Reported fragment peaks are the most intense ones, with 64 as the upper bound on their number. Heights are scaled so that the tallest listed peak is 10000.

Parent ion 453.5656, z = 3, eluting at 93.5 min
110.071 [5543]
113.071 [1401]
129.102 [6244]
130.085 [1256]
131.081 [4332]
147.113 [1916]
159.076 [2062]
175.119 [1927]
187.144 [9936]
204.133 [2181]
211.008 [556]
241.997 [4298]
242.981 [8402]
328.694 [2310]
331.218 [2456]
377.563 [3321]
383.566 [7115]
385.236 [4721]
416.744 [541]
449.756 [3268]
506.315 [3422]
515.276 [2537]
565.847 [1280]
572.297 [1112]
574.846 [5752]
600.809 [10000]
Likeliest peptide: GTGNMELPLDRR, 99%
Mods: none; Formula: C55H95N19O19S; Theoretical neutral mass: 1357.6772 Da; Precursor mass error: -1.7 ppm; Matched intensity: 35%; Bond coverage: 8 of 11; Protein: Transcription termination factor Rho (rho, Q88CG7)
Fragment assignments:
110.071 [5543] = unknown
113.071 [1401] = unknown
129.102 [6244] = unknown
130.085 [1256] = unknown
131.081 [4332] = a2
147.113 [1916] = unknown
159.076 [2062] = b2
175.119 [1927] = y1
187.144 [9936] = unknown
204.133 [2181] = unknown
211.008 [556] = unknown
241.997 [4298] = unknown
242.981 [8402] = unknown
328.694 [2310] = y5^2
331.218 [2456] = y2
377.563 [3321] = unknown
383.566 [7115] = unknown
385.236 [4721] = y6^2
416.744 [541] = unknown
449.756 [3268] = y7^2
506.315 [3422] = unknown
515.276 [2537] = y8^2
565.847 [1280] = unknown
572.297 [1112] = y9^2
574.846 [5752] = unknown
600.809 [10000] = y10^2

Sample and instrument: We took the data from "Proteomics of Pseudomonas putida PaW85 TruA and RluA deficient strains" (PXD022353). Sample origin: Pseudomonas putida KT2440. The sample: strain: PaW85 (KT2440 isogenic); material: whole cells; genotype: rluA deletion; medium: M9 glucose + casamino acids; time: mid-log phase. Proteolytic enzyme: trypsin. The experiment used LTQ Orbitrap XL as its mass spectrometer.